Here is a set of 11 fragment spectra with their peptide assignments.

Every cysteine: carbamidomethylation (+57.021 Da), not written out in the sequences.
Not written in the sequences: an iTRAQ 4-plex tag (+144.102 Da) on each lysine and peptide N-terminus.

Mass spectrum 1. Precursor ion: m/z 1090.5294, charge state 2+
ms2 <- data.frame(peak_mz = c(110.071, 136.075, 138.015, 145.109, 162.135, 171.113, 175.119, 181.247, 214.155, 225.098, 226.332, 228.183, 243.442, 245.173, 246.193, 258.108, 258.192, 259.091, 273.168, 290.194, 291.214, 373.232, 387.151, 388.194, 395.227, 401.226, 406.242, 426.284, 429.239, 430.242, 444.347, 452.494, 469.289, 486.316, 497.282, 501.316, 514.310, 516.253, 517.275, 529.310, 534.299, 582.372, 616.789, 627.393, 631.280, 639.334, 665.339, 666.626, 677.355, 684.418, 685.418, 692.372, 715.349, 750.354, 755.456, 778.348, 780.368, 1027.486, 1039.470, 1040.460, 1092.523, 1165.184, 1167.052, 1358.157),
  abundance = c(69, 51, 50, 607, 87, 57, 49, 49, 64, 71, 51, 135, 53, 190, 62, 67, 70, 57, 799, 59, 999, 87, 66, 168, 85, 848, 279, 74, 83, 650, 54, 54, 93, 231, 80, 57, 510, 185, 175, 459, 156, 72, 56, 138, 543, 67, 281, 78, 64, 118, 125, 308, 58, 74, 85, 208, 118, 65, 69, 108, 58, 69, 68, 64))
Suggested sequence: QQLLGAEEQMQDMQDK
Conf.: very strong, 99%
Mods: only the fixed ones
Bonds covered: 12 of 15
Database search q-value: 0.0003
Stretches of unproven order: E7-Q9, M10-Q11
Identified fragments:
ion	m/z
y1	291.214
b2	401.226
b1	273.168
cleaved tag	145.109
b3	514.310
y4	665.339
y2	406.242
a3	486.316
a1	245.173
y3-NH3	517.275
y3	534.299
b4	627.393
b5	684.418
y5	780.368
a2	373.232
b6	755.456
b3-NH3	497.282
y7	1039.470
int(EQ)	258.108
int(EEQ)	387.151
int(EE)	259.091
int(LG)	171.113

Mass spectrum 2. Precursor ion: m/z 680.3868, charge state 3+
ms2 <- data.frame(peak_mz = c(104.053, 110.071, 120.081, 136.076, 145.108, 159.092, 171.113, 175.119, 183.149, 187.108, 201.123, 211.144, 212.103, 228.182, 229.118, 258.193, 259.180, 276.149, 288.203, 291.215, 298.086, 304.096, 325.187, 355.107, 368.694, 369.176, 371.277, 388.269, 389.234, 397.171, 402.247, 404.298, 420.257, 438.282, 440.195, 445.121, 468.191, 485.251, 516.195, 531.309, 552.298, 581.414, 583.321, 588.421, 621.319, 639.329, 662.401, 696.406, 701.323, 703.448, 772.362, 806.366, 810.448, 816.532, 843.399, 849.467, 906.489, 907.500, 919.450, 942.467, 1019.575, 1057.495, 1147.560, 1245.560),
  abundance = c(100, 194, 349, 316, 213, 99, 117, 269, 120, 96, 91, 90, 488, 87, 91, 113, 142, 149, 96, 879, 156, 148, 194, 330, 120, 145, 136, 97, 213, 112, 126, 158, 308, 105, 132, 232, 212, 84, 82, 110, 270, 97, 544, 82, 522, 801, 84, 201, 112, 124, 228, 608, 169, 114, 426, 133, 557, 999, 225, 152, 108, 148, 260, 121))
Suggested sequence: MIYSPIGLIPNIYEK
Conf.: very strong, 99%
Mods: only the fixed ones
Bonds covered: 13 of 14
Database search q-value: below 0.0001
Stretches of unproven order: P5-I6
Identified fragments:
ion	m/z
y6	907.500
y1	291.215
b4	639.329
b7	906.489
y3	583.321
b4-H2O	621.319
int(PN)	212.103
Imm-Y	136.076
y2	420.257
b3	552.298
cleaved tag	145.108
b2	389.234
y4	696.406
int(IPN)	325.187
y5	810.448
b1	276.149
b6	849.467
y2-H2O	402.247
int(PI-CO)	183.149
int(IG)	171.113
b8	1019.575
Imm-M	104.053
int(PI)	211.144

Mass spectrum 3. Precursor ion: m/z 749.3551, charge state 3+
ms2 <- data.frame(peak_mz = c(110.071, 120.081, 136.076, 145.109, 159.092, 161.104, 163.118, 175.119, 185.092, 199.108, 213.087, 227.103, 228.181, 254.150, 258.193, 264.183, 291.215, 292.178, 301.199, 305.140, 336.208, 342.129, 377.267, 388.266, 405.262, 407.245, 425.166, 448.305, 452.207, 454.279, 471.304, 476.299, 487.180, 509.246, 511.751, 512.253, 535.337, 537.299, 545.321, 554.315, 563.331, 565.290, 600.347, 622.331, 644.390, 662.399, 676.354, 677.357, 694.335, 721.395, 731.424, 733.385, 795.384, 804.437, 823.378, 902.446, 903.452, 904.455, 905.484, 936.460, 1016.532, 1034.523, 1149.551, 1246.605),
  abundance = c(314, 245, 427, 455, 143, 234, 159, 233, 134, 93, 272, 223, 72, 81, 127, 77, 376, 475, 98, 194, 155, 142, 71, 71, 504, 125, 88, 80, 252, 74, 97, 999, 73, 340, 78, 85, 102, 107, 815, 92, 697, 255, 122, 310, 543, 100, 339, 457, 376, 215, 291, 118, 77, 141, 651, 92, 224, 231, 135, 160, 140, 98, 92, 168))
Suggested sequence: CFIEEIPDETM[Oxidation]VIGNYR
Conf.: very strong, 99%
Mods: oxidation on M11
Bonds covered: 10 of 16
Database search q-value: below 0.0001
Stretches of unproven order: P7-M11, G14-Y16
Identified fragments:
ion	m/z
b5	823.378
cleaved tag	145.109
Imm-Y	136.076
b4	694.335
y4	509.246
y5	622.331
b3	565.290
b2	452.207
Imm-F	120.081
y1	175.119
y6	721.395
b1	305.140
y11-CH4SO	1246.605
b6	936.460
int(PDE)	342.129
y7-CH4SO	804.437
y8-CH4SO	905.484
a3	537.299
y9-CH4SO	1034.523
y10-CH4SO	1149.551
a5	795.384

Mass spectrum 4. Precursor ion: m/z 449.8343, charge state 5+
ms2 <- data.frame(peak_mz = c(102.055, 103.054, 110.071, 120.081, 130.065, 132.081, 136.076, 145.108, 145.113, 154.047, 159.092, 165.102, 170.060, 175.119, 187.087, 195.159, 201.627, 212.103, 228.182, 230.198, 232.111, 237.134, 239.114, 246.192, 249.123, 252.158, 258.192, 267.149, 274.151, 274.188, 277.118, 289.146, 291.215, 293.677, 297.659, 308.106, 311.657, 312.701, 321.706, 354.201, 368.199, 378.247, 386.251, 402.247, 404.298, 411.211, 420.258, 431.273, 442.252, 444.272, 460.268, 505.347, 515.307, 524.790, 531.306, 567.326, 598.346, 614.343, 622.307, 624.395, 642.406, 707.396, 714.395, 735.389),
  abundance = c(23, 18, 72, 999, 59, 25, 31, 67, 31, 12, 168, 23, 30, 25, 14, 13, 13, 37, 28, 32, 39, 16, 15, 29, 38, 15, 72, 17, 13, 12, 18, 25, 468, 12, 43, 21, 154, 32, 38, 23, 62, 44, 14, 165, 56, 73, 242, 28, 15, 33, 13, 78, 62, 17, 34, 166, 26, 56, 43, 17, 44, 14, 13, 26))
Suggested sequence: EHPNLFEWFCVHTLK
Conf.: very strong, 99%
Mods: only the fixed ones
Bonds covered: 9 of 14
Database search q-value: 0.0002
Stretches of unproven order: P3-N4, F6-W8, F9-V11
Identified fragments:
ion	m/z
Imm-F	120.081
y1	291.215
Imm-W	159.092
b4^2+	311.657
y3	505.347
b2	411.211
Imm-H	110.071
cleaved tag	145.108
b5^2+	368.199
y2	404.298
y4	642.406
b4	622.307
y4^2+	321.706
int(FE-CO)	249.123
int(PN)	212.103
y4-H2O^2+	312.701
b5	735.389
Imm-E	102.055
int(FC)	308.106
int(FE)	277.118
y7^2+	524.790
y4-H2O	624.395
int(VH)	237.134
y6-H2O^2+	442.252
int(HT)	239.114
a5	707.396
b1	274.151
y1-NH3	274.188

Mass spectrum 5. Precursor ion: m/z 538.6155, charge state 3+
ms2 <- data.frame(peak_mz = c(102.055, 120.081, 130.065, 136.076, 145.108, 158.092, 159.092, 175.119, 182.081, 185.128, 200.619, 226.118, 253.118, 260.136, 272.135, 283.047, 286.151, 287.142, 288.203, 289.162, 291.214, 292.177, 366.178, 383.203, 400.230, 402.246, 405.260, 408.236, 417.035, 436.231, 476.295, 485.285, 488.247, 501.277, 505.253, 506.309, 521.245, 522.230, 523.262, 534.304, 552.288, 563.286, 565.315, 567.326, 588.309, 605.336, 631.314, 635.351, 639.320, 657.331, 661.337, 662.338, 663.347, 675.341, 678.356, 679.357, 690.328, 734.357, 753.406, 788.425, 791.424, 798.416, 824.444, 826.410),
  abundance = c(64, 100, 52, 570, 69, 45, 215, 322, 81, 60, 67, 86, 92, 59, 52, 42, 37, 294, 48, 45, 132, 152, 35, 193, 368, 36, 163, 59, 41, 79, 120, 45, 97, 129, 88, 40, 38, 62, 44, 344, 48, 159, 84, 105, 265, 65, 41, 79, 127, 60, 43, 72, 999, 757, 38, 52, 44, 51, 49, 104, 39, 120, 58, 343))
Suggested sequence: FLEEYLSSTPQR
Conf.: very strong, 99%
Mods: only the fixed ones
Bonds covered: 10 of 11
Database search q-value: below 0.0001
Stretches of unproven order: P10-Q11
Identified fragments:
ion	m/z
b4	663.347
y6	675.341
Imm-Y	136.076
y3	400.230
b3	534.304
b5	826.410
y1	175.119
y5	588.309
y3-NH3	383.203
b2	405.260
b1	292.177
y4	501.277
a5	798.416
y7	788.425
Imm-F	120.081
int(PQ)	226.118
a4	635.351
cleaved tag	145.108
y3^2+	200.619
Imm-E	102.055
y6-H2O	657.331
y1-NH3	158.092
a3	506.309
y2-NH3	286.151

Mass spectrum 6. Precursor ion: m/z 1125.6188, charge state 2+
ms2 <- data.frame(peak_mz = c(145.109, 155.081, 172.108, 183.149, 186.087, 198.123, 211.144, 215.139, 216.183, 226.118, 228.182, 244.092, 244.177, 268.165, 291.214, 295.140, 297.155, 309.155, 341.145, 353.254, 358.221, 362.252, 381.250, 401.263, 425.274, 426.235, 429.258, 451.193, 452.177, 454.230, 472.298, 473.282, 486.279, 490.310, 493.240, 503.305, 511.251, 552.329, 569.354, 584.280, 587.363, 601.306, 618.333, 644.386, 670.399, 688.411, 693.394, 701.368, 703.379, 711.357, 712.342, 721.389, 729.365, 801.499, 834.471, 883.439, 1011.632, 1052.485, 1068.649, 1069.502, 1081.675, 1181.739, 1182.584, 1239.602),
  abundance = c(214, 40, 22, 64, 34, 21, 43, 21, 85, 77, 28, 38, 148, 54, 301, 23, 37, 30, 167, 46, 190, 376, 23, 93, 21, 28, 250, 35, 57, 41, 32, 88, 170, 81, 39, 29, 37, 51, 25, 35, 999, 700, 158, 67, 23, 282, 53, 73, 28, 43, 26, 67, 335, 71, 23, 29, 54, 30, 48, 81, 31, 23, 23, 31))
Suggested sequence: VNAGDQPGADLGPLITPQAK
Conf.: very strong, 99%
Mods: only the fixed ones
Bonds covered: 16 of 19
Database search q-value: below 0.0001
Stretches of unproven order: P7-G8, A9-D10, P13-L14
Identified fragments:
ion	m/z
y4	587.363
b5	601.306
y2	362.252
b6	729.365
y1	291.214
y5	688.411
b3	429.258
cleaved tag	145.109
b2	358.221
b4	486.279
int(DQP)	341.145
b1	244.177
a3	401.263
y3-NH3	473.282
a1	216.183
b10	1069.502
y3	490.310
int(QP)	226.118
a6	701.368
y6	801.499
int(PL-CO)	183.149
y8	1011.632
int(LGP)	268.165
y9	1068.649
b6-H2O	711.357
int(PL)	211.144
int(PGADL)	454.230
int(PG)	155.081
int(DQ)	244.092
int(PGADLG)	511.251
int(PQA)	297.155
b5-NH3	584.280
int(NA)	186.087
y3-H2O	472.298
b12	1239.602
b10-NH3	1052.485
b8	883.439
b6-NH3	712.342
y4-H2O	569.354
y10	1181.739
b11	1182.584
y5-H2O	670.399
int(LGPL)	381.250
int(IT)	215.139
int(QP-CO)	198.123
int(PLIT)	425.274

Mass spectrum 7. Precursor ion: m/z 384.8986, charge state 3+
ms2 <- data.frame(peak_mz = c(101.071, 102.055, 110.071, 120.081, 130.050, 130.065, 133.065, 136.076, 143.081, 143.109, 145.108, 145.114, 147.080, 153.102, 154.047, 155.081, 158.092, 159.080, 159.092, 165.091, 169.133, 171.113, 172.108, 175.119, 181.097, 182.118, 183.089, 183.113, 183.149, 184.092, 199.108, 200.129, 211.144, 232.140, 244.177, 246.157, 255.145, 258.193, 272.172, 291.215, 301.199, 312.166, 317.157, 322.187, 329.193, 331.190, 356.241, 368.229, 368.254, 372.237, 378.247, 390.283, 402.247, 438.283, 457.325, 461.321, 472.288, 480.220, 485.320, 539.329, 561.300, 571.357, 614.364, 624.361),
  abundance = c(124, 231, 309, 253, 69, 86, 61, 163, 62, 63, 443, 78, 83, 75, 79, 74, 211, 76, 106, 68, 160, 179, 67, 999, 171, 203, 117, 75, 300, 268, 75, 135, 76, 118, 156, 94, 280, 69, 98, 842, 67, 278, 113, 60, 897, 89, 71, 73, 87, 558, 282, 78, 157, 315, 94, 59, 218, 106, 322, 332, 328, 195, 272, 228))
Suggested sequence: VQLEPIPGR
Conf.: very strong, 99%
Mods: only the fixed ones
Bonds covered: 7 of 8
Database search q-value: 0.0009
Stretches of unproven order: P5-I6
Identified fragments:
ion	m/z
y1	175.119
y3	329.193
b2	372.237
cleaved tag	145.108
y5	539.329
b3	485.320
y3-NH3	312.166
b4	614.364
Imm-E	102.055
y1-NH3	158.092
b1	244.177
Imm-Q	101.071
y2	232.140
a3	457.325

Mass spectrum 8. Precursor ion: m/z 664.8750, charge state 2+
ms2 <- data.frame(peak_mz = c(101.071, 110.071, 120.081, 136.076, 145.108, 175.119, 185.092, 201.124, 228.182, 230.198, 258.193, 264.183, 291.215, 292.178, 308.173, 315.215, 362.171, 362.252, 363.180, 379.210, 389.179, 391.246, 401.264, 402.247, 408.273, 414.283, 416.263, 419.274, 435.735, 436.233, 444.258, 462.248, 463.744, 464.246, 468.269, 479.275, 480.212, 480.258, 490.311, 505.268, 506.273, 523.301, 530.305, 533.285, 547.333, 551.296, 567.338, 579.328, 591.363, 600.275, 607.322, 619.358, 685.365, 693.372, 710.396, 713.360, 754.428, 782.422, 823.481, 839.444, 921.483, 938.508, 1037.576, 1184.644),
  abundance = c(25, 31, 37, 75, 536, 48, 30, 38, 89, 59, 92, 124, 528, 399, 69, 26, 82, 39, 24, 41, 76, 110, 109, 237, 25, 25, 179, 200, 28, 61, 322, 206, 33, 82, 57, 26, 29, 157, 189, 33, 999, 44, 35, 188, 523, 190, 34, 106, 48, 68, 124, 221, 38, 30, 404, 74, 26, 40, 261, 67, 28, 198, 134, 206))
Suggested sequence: FVDLYGAQK
Conf.: very strong, 99%
Mods: only the fixed ones
Bonds covered: 8 of 8
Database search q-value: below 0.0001
Stretches of unproven order: none
Identified fragments:
ion	m/z
b3	506.273
cleaved tag	145.108
y1	291.215
y4	547.333
y5	710.396
b1	292.178
y6	823.481
y2-NH3	402.247
b4	619.358
y2	419.274
y7	938.508
y3	490.311
y8	1037.576
a1	264.183
b2	391.246
y2-H2O	401.264
Imm-Y	136.076
b6	839.444
a4	591.363
b5	782.422
Imm-F	120.081
y4-NH3	530.305
y5-NH3	693.372
y7-NH3	921.483
a5	754.428
Imm-Q	101.071

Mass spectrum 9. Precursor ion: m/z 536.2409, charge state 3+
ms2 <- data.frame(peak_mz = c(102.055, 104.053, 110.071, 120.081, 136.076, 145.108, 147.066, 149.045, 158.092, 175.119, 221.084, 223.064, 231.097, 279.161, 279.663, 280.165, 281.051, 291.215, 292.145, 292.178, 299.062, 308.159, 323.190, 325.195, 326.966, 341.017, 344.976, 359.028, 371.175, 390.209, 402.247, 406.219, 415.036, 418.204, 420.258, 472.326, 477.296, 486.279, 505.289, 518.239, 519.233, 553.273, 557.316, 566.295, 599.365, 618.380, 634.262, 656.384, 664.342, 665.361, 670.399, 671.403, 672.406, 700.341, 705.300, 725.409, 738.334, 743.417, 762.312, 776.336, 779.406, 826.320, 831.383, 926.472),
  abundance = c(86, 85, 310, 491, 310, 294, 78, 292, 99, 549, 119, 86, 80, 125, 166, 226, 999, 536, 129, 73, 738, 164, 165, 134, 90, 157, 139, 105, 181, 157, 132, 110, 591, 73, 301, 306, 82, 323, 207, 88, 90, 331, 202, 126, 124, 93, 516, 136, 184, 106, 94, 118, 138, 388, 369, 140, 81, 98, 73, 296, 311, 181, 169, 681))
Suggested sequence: EMNDAAMFYTNR
Conf.: very strong, 99%
Mods: only the fixed ones
Bonds covered: 8 of 11
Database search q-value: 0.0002
Stretches of unproven order: E1-N3, T10-N11
Identified fragments:
ion	m/z
y1	175.119
b4	634.262
Imm-F	120.081
y5	700.341
b5	705.300
y4	553.273
Imm-Y	136.076
b6	776.336
cleaved tag	145.108
y6	831.383
y3	390.209
y1-NH3	158.092
b3	519.233
Imm-E	102.055
Imm-M	104.053

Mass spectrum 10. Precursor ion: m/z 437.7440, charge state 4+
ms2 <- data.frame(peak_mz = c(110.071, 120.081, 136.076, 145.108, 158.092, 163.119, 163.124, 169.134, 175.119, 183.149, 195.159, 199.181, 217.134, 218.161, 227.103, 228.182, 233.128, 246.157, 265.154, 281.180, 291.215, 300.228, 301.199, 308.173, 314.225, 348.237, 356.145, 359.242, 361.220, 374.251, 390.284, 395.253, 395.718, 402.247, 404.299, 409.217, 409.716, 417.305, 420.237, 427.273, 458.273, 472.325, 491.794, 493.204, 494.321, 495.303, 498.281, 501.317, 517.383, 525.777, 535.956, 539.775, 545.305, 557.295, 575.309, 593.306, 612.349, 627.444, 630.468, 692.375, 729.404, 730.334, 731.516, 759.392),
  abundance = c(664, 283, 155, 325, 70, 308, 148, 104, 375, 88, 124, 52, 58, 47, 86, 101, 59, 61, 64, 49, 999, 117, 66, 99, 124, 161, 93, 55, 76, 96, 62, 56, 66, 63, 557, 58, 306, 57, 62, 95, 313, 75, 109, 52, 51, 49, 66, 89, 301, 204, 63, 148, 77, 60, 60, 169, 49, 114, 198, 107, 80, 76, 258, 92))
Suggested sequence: DDNGKPYVLPSVR
Conf.: strong, 90%
Mods: only the fixed ones
Bonds covered: 5 of 12
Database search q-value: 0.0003
Stretches of unproven order: D1-K5, P6-Y7, V8-L9, S11-V12
Identified fragments:
ion	m/z
y1	175.119
cleaved tag	145.108
y4	458.273
b5^2+	409.716
Imm-Y	136.076
b7^2+	539.775
y3	361.220
y1-NH3	158.092

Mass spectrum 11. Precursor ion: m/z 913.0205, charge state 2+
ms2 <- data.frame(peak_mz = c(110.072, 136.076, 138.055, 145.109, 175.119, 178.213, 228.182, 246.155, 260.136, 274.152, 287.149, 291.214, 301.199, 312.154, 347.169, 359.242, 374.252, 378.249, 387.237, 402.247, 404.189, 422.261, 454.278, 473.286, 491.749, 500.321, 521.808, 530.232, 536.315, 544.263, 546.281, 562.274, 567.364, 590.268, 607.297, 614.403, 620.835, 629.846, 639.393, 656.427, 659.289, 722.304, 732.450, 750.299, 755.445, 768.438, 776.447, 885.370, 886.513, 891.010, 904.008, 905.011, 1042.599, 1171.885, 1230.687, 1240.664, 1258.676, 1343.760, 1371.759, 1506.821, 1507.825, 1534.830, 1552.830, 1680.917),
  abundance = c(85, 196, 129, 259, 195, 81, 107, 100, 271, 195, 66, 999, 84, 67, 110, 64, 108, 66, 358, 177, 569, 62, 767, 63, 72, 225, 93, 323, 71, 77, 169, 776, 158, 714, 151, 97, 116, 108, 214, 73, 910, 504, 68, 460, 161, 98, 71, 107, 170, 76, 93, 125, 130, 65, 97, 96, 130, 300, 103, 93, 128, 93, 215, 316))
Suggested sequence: ELIREEGVTSLYK
Conf.: very strong, 99%
Mods: only the fixed ones
Bonds covered: 8 of 12
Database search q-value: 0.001
Stretches of unproven order: E5-V8, T9-S10
Identified fragments:
ion	m/z
y1	291.214
y2	454.278
b2	387.237
a11	1343.760
cleaved tag	145.109
b3	500.321
b4-NH3	639.393
Imm-Y	136.076
b1	274.152
y5	755.445
y3	567.364
b10	1258.676
b10-H2O^2+	620.835
b10^2+	629.846
b11	1371.759
a1	246.155
b5-NH3	768.438
a10	1230.687
b10-H2O	1240.664
parent-H2O^2+	904.008
b12	1534.830
b4	656.427
y12^2+	776.447
a2	359.242

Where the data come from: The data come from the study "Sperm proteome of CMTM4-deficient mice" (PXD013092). The biological source of the sample is Mus musculus. Recorded for this sample: material: sperm; itraq mix: Cmtm4 knockout and wild type. Proteins were subjected to digestion with trypsin. Instrument of acquisition: Q Exactive.